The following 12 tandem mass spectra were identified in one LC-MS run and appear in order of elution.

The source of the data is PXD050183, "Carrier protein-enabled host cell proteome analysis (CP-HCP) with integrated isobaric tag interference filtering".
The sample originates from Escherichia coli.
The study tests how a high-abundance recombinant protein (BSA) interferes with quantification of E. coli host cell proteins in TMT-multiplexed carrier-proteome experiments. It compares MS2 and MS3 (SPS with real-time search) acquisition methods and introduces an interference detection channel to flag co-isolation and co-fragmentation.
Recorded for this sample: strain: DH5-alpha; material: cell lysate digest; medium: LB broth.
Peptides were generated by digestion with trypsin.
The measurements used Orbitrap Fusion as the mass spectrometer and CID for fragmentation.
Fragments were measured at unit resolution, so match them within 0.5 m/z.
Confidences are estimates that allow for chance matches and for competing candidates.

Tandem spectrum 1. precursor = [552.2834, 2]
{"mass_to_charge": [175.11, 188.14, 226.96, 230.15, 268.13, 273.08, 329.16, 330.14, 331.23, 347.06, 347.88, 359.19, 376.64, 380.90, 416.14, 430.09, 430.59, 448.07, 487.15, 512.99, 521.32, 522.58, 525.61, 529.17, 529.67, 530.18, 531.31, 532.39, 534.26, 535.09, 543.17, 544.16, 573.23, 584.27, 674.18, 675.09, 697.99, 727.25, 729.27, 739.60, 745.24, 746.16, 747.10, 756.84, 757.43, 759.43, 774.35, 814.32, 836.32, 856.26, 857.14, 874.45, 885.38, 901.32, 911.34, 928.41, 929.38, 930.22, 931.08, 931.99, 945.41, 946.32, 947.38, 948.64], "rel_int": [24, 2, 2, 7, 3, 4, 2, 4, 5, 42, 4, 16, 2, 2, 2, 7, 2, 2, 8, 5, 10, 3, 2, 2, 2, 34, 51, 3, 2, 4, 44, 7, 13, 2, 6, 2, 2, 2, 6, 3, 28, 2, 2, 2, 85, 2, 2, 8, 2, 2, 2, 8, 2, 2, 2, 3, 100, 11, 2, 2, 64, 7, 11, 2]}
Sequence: [TMT6plex]-EATPEGDR
Est. probability: 99%
Mods: a TMT 6/10/11-plex tag on the N-terminus | Precursor mass error: +5.9 ppm | Cleavages seen: 6 of 7
Peak assignments: [(929.38, "b7"), (757.43, "b5"), (531.31, "b3"), (543.17, "precursor-H2O^2"), (347.06, "y3"), (745.24, "y7"), (175.11, "y1"), (359.19, "b1"), (573.23, "y5"), (930.22, "b7 M+1"), (814.32, "b6"), (430.09, "b2"), (674.18, "y6"), (331.23, "a1"), (330.14, "y3-NH3"), (273.08, "y2-NH3"), (532.39, "b3 M+1"), (911.34, "b7-H2O"), (746.16, "y7 M+1"), (675.09, "y6 M+1")]

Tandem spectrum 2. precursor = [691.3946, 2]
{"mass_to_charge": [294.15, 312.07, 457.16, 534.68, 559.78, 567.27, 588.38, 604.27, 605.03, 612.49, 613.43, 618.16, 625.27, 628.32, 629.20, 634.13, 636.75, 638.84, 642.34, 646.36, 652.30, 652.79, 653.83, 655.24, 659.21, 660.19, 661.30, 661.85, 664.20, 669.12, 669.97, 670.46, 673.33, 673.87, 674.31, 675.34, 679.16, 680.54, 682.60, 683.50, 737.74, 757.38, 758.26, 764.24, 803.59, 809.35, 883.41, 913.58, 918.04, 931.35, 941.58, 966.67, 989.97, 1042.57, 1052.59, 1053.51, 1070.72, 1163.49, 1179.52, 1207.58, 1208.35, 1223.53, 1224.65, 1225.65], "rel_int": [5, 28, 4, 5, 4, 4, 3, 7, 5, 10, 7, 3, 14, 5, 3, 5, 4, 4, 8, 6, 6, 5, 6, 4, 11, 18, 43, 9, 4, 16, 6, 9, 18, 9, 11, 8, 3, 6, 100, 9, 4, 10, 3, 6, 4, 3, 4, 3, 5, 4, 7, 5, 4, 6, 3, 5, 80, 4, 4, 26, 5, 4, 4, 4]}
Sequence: [TMT6plex]-LREELAEHR
Est. probability: 95%
Mods: a TMT 6/10/11-plex tag on the N-terminus | Precursor mass error: +5.1 ppm | Cleavages seen: 6 of 8
Peak assignments: [(682.60, "precursor-H2O^2"), (1070.72, "b7"), (312.07, "y2"), (1207.58, "b8"), (625.27, "y5"), (757.38, "b4"), (941.58, "b6"), (1042.57, "a7"), (1053.51, "b7-NH3"), (628.32, "b3"), (294.15, "y2-H2O"), (883.41, "y7"), (758.26, "b4 M+1"), (1052.59, "b7-H2O")]

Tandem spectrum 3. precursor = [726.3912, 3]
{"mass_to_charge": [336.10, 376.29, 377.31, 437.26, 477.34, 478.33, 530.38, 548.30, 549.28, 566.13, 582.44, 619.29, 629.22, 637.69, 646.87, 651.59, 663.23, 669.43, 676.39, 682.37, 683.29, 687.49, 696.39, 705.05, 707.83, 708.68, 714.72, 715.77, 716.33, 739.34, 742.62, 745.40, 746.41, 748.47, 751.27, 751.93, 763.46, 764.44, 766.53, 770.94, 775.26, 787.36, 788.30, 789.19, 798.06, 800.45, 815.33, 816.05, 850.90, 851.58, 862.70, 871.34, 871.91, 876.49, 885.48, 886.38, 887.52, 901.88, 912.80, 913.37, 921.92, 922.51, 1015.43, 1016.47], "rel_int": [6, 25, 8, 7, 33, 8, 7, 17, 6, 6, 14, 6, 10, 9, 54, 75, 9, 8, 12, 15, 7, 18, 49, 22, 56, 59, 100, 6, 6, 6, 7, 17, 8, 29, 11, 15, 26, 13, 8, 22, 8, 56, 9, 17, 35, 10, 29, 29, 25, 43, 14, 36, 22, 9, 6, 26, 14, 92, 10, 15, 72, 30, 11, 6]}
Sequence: [TMT6plex]-GVGEDISDGGNAISGAATK[TMT6plex]
Est. probability: 90%
Mods: a TMT 6/10/11-plex tag on the N-terminus and a TMT 6/10/11-plex tag on K19 | Precursor mass error: +6.4 ppm | Cleavages seen: 9 of 18
Peak assignments: [(901.88, "b18^2"), (651.59, "b12^2"), (707.83, "b13^2"), (477.34, "y2"), (815.33, "b16^2"), (763.46, "y6"), (850.90, "b17^2"), (376.29, "y1"), (770.94, "b15-H2O^2"), (687.49, "b5"), (548.30, "y3"), (745.40, "y6-H2O"), (764.44, "y6 M+1"), (676.39, "y5"), (751.27, "b14^2"), (800.45, "b6"), (876.49, "y7"), (377.31, "y1 M+1"), (669.43, "b5-H2O"), (478.33, "y2 M+1"), (742.62, "b14-H2O^2"), (619.29, "y4"), (549.28, "y3 M+1")]

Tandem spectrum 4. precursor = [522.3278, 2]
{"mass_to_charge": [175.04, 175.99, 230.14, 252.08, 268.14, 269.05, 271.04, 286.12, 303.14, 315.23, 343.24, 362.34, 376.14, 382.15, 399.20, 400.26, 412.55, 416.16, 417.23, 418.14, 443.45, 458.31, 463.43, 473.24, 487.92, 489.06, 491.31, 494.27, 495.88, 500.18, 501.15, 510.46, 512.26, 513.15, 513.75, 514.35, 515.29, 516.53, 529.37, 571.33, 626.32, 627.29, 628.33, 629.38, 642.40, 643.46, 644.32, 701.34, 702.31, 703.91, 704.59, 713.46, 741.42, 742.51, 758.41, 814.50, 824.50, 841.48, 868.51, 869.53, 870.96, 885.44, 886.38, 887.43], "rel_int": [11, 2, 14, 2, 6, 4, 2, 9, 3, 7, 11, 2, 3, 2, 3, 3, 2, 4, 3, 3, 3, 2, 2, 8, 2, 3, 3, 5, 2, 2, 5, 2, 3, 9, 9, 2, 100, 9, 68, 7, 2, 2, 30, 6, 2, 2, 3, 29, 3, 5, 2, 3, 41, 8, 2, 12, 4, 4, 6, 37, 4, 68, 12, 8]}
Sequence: [TMT6plex]-IGDIIQR
Est. probability: 99%
Mods: a TMT 6/10/11-plex tag on the N-terminus | Precursor mass error: +7.0 ppm | Cleavages seen: 6 of 6
Peak assignments: [(515.29, "b3"), (529.37, "y4"), (741.42, "b5"), (869.53, "b6"), (628.33, "b4"), (701.34, "y6"), (175.04, "y1"), (343.24, "b1"), (286.12, "y2-NH3"), (513.15, "precursor-H2O^2"), (742.51, "b5 M+1"), (315.23, "a1"), (629.38, "b4 M+1"), (841.48, "a6"), (416.16, "y3"), (399.20, "y3-NH3"), (713.46, "a5"), (303.14, "y2"), (400.26, "b2"), (702.31, "y6 M+1"), (644.32, "y5"), (512.26, "y4-NH3"), (382.15, "b2-H2O"), (627.29, "y5-NH3"), (626.32, "y5-H2O")]

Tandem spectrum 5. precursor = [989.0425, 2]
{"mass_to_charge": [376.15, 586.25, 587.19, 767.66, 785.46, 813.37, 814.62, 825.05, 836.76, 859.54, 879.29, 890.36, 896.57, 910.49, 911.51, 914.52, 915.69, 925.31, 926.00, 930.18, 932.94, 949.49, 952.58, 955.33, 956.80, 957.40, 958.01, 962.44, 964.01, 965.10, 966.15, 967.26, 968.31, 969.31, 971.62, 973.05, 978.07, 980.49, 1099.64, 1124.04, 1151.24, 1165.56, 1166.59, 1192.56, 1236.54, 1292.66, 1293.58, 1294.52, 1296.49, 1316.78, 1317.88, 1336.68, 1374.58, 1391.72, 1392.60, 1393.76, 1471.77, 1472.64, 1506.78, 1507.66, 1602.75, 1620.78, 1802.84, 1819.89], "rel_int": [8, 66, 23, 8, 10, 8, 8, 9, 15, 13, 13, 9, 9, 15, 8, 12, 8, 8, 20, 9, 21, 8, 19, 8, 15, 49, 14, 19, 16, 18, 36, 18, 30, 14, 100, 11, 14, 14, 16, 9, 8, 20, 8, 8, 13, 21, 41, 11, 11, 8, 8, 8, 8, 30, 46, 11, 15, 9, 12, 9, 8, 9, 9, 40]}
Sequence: [TMT6plex]-GALDVGATAINEEMK[TMT6plex]
Est. probability: 99%
Mods: a TMT 6/10/11-plex tag on the N-terminus and a TMT 6/10/11-plex tag on K15 | Precursor mass error: +2.5 ppm | Cleavages seen: 7 of 14
Peak assignments: [(586.25, "b4"), (1391.72, "y11"), (587.19, "b4 M+1"), (1292.66, "y10"), (879.29, "y5"), (1506.78, "y12"), (914.52, "b8"), (785.46, "a7"), (1507.66, "y12 M+1"), (896.57, "b8-H2O"), (1602.75, "y13-NH3"), (813.37, "b7"), (915.69, "b8 M+1"), (376.15, "y1")]

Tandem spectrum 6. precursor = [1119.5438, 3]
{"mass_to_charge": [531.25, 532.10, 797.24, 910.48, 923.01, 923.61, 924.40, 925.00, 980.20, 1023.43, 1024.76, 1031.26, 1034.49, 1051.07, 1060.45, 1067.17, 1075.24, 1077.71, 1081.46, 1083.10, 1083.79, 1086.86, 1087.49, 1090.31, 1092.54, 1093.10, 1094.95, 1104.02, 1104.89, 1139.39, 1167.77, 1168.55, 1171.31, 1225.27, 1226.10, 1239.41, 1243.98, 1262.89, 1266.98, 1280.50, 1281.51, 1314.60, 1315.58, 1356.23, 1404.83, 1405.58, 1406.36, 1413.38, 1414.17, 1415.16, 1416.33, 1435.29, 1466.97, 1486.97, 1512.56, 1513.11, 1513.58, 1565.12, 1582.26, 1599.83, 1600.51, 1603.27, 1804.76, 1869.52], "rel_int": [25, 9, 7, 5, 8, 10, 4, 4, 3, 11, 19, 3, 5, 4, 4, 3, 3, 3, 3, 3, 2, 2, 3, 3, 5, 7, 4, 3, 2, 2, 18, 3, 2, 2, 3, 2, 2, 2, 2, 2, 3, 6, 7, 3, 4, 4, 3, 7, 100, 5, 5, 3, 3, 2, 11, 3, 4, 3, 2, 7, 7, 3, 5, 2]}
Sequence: [TMT6plex]-SVDPSRPVQYEGGGADTTATDIIC[Carbamidomethyl]PMYAR
Est. probability: 90%
Mods: a TMT 6/10/11-plex tag on the N-terminus and carbamidomethylation on C24 | Precursor mass error: +2.4 ppm | Cleavages seen: 5 of 28
Peak assignments: [(531.25, "b3"), (1167.77, "b21^2"), (1512.56, "y13"), (1023.43, "y8"), (532.10, "b3 M+1"), (923.01, "b16^2"), (797.24, "y6"), (1081.46, "y20^2"), (1280.50, "b23^2")]

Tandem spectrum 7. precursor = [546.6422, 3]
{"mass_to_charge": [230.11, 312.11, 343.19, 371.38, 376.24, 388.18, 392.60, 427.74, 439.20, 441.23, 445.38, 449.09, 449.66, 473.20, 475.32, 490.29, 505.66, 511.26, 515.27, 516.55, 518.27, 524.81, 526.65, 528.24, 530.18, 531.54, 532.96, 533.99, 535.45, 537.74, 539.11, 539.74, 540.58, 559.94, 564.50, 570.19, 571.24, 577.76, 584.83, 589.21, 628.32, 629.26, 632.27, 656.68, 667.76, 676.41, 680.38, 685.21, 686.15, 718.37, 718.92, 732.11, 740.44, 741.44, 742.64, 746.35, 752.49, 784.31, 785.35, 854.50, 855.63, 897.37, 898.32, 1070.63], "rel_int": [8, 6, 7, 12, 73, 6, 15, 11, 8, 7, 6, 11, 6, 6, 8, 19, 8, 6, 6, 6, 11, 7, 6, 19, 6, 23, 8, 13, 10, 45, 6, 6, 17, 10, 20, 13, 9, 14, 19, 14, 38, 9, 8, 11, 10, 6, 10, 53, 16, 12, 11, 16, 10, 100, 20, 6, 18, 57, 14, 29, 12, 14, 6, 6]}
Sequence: [TMT6plex]-DLGLLIVDEEHR
Est. probability: 99%
Mods: a TMT 6/10/11-plex tag on the N-terminus | Precursor mass error: +3.7 ppm | Cleavages seen: 8 of 11
Peak assignments: [(741.44, "b5"), (784.31, "y6"), (685.21, "y5"), (628.32, "b4"), (854.50, "b6"), (742.64, "b5 M+1"), (540.58, "precursor-H2O^3"), (686.15, "y5 M+1"), (392.60, "y6^2"), (897.37, "y7"), (785.35, "y6 M+1"), (570.19, "y4"), (855.63, "b6 M+1"), (371.38, "b5^2"), (449.09, "y7^2"), (427.74, "b6^2"), (629.26, "b4 M+1"), (505.66, "y8^2"), (343.19, "y5^2"), (441.23, "y3"), (515.27, "b3"), (312.11, "y2"), (898.32, "y7 M+1")]

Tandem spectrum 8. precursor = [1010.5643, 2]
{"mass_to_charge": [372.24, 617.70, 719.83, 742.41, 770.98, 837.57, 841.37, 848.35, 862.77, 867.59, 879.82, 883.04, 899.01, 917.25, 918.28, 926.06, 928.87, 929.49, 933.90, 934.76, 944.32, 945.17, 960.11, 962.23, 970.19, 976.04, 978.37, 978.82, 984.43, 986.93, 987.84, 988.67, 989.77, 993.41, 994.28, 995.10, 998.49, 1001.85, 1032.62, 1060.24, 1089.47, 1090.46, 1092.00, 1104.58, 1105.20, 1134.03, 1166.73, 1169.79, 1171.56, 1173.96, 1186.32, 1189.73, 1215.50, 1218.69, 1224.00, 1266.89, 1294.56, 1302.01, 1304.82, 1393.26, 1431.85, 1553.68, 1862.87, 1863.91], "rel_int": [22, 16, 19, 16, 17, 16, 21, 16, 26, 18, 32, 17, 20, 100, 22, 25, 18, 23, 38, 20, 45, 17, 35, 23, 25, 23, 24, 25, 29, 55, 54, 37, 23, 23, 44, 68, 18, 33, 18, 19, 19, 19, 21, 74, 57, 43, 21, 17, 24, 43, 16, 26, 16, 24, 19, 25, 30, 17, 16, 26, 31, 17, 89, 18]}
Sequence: [TMT6plex]-AGQNAMDATVLEITK[TMT6plex]
Est. probability: 90%
Mods: a TMT 6/10/11-plex tag on the N-terminus and a TMT 6/10/11-plex tag on K15 | Precursor mass error: +3.2 ppm | Cleavages seen: 4 of 14
Peak assignments: [(917.25, "b7"), (1001.85, "precursor-H2O^2"), (1171.56, "b10-NH3"), (1218.69, "y9"), (918.28, "b7 M+1"), (1089.47, "b9"), (1032.62, "y7")]

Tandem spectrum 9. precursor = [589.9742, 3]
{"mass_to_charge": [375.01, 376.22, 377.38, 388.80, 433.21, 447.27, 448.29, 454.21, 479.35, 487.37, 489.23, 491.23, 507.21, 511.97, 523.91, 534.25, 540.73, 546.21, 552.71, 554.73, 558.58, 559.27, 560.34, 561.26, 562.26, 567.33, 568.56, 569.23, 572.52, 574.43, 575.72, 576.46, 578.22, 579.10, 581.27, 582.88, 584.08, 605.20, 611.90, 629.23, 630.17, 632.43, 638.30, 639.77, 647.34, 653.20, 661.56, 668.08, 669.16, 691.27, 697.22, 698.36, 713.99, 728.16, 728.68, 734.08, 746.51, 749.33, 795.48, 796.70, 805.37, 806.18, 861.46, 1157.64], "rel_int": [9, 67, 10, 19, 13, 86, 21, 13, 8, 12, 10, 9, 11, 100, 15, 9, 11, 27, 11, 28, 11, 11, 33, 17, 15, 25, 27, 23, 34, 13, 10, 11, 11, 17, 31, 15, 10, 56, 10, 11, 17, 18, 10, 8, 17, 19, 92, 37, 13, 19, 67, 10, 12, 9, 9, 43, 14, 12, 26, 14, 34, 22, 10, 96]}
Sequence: [TMT6plex]-M[Oxidation]DHFMDWLAK[TMT6plex]
Est. probability: 90%
Close rivals: [TMT6plex]-MDHFM[Oxidation]DWLAK[TMT6plex] (10%)
Same sequence; the site is what is uncertain.
Mods: a TMT 6/10/11-plex tag on the N-terminus, oxidation on M1 and a TMT 6/10/11-plex tag on K10 | Precursor mass error: +6.7 ppm | Cleavages seen: 7 of 9
Peak assignments under the best match: [(511.97, "b6^2"), (661.56, "b8^2"), (447.27, "y2"), (697.22, "b9^2"), (376.22, "y1"), (605.20, "b7^2"), (560.34, "y3"), (448.29, "y2 M+1"), (388.80, "b4^2"), (561.26, "y3 M+1"), (746.51, "y4"), (454.21, "b5^2"), (629.23, "b3"), (861.46, "y5"), (377.38, "y1 M+1")]

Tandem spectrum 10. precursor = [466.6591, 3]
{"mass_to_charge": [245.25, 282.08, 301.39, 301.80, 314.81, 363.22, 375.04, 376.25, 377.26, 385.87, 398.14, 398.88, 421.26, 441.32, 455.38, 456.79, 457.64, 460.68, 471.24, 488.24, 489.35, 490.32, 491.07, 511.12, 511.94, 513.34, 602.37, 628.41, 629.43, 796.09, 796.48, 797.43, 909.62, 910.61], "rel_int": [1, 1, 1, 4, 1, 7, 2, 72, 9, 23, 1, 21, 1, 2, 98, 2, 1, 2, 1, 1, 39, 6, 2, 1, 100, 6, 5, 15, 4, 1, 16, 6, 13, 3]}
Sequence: [TMT6plex]-LTIAPALLK[TMT6plex]
Est. probability: 99%
Mods: a TMT 6/10/11-plex tag on the N-terminus and a TMT 6/10/11-plex tag on K9 | Precursor mass error: +9.4 ppm | Cleavages seen: 5 of 8
Peak assignments: [(511.94, "b8^2"), (455.38, "b7^2"), (376.25, "y1"), (489.35, "y2"), (385.87, "y5^2"), (398.88, "b6^2"), (796.48, "b6"), (628.41, "b4"), (909.62, "b7"), (377.26, "y1 M+1"), (363.22, "b5^2"), (797.43, "b6 M+1"), (490.32, "y2 M+1"), (602.37, "y3"), (629.43, "b4 M+1"), (301.80, "y3^2"), (910.61, "b7 M+1"), (460.68, "precursor-H2O^3")]

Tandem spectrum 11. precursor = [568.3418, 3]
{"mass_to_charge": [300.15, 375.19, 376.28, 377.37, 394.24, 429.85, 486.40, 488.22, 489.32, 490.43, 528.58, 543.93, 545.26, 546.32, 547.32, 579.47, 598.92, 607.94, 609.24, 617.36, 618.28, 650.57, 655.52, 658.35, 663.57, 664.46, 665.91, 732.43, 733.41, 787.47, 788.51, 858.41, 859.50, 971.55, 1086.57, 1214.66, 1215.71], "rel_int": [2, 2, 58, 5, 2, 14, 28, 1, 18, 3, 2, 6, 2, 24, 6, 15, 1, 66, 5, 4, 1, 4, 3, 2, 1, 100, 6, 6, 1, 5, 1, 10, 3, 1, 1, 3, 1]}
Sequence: [TMT6plex]-DSILEAIDAGIK[TMT6plex]
Est. probability: 99%
Mods: a TMT 6/10/11-plex tag on the N-terminus and a TMT 6/10/11-plex tag on K12 | Precursor mass error: +6.9 ppm | Cleavages seen: 9 of 11
Peak assignments: [(664.46, "b11^2"), (607.94, "b10^2"), (376.28, "y1"), (486.40, "b7^2"), (546.32, "y3"), (489.32, "y2"), (579.47, "b9^2"), (429.85, "b6^2"), (858.41, "b6"), (543.93, "b8^2"), (547.32, "y3 M+1"), (732.43, "y5"), (377.37, "y1 M+1"), (787.47, "b5"), (617.36, "y4"), (1214.66, "b10"), (859.50, "b6 M+1"), (655.52, "b11-H2O^2"), (490.43, "y2 M+1"), (394.24, "b5^2"), (545.26, "b3"), (658.35, "b4"), (733.41, "y5 M+1"), (971.55, "b7"), (618.28, "y4 M+1"), (1086.57, "b8"), (788.51, "b5 M+1"), (1215.71, "b10 M+1")]

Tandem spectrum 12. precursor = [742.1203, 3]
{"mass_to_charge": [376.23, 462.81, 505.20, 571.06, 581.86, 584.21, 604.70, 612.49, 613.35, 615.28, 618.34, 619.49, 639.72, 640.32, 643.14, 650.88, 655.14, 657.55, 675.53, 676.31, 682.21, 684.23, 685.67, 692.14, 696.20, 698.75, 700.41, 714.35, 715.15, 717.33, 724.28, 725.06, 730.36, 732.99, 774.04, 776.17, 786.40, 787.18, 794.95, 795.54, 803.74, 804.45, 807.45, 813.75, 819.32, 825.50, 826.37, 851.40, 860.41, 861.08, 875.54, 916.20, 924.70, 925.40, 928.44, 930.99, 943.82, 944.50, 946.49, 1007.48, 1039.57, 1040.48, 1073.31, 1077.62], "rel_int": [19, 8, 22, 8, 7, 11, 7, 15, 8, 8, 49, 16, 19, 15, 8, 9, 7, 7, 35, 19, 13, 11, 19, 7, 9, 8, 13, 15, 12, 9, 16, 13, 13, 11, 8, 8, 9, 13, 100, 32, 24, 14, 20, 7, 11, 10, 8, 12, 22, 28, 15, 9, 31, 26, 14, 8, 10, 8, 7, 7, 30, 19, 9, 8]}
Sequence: [TMT6plex]-ALAINLVDPAAAGTVIEK[TMT6plex]
Est. probability: 99%
Mods: a TMT 6/10/11-plex tag on the N-terminus and a TMT 6/10/11-plex tag on K18 | Precursor mass error: +6.6 ppm | Cleavages seen: 9 of 17
Peak assignments: [(794.95, "b15-H2O^2"), (618.34, "y3"), (675.53, "b12^2"), (924.70, "b7 or b17^2"), (1039.57, "b8"), (860.41, "b16^2"), (505.20, "y2"), (807.45, "b6-H2O"), (376.23, "y1"), (1040.48, "b8 M+1"), (619.49, "y3 M+1"), (640.32, "b11^2"), (875.54, "y6"), (804.45, "b15^2"), (700.41, "y12^2 or y4-NH3"), (825.50, "b6"), (717.33, "y4"), (650.88, "y11^2"), (946.49, "y7")]